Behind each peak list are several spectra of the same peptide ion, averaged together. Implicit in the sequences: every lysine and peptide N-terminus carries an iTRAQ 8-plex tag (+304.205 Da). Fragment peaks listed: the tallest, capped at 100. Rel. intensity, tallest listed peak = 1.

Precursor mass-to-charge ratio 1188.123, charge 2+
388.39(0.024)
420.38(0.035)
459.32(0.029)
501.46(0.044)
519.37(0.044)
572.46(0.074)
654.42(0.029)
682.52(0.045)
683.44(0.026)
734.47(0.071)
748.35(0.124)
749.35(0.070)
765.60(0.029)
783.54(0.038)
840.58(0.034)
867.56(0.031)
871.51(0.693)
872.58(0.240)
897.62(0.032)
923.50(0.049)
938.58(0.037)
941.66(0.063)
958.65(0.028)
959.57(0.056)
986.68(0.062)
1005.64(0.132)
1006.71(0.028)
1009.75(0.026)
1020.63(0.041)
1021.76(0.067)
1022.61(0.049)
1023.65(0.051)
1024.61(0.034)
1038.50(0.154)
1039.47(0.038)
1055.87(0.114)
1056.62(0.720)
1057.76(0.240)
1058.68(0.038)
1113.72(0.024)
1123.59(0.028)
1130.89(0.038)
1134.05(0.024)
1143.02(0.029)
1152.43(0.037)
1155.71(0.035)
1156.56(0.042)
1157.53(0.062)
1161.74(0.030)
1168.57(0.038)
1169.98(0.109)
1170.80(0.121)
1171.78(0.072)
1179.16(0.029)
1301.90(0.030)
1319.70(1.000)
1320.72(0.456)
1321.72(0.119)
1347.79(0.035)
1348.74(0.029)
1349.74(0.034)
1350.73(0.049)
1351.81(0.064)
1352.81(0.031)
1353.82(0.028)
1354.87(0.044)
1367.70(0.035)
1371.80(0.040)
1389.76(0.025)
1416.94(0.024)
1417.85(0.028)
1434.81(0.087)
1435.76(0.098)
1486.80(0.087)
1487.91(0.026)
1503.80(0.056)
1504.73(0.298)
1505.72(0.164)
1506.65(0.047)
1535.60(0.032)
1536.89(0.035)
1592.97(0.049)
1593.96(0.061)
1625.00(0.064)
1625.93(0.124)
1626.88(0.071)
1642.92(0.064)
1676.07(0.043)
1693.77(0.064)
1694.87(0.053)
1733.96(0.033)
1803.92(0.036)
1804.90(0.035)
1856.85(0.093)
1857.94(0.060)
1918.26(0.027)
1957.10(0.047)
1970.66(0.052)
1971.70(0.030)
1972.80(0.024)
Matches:
  TIYTGTN[Deamidated]GYLDGLEIGQVR | very strong
Calculated mass: 2374.2323 Da; Share of listed intensity explained: 62%; Bond coverage: 11 of 18; From protein: ATP synthase subunit alpha, chloroplastic (atpA, P56757)
Assigned peaks:
m/z 459.32: y4
m/z 501.46: b2-H2O
m/z 519.37: b2
m/z 572.46: y5
m/z 654.42: a3
m/z 682.52: b3
m/z 765.60: b4-H2O
m/z 783.54: b4
m/z 840.58: b5
m/z 871.51: y8
m/z 872.58: y8+i
m/z 923.50: b6-H2O
m/z 941.66: b6
m/z 986.68: y9
m/z 1038.50: b7-H2O
m/z 1056.62: b7
m/z 1057.76: b7+i
m/z 1113.72: b8
m/z 1319.70: y12
m/z 1320.72: y12+i
m/z 1371.80: b10-H2O
m/z 1389.76: b10
m/z 1434.81: y13
m/z 1435.76: y13+i
m/z 1486.80: b11-H2O
m/z 1487.91: b11-H2O+i
m/z 1504.73: b11
m/z 1505.72: b11+i
m/z 1693.77: y16
m/z 1694.87: y16+i
m/z 1803.92: b14
m/z 1804.90: b14+i
m/z 1856.85: y17
m/z 1857.94: y17+i
m/z 1957.10: b16-NH3

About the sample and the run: Sample: Arabidopsis thaliana. These are CID spectra. Fragment tolerance: 0.5 m/z.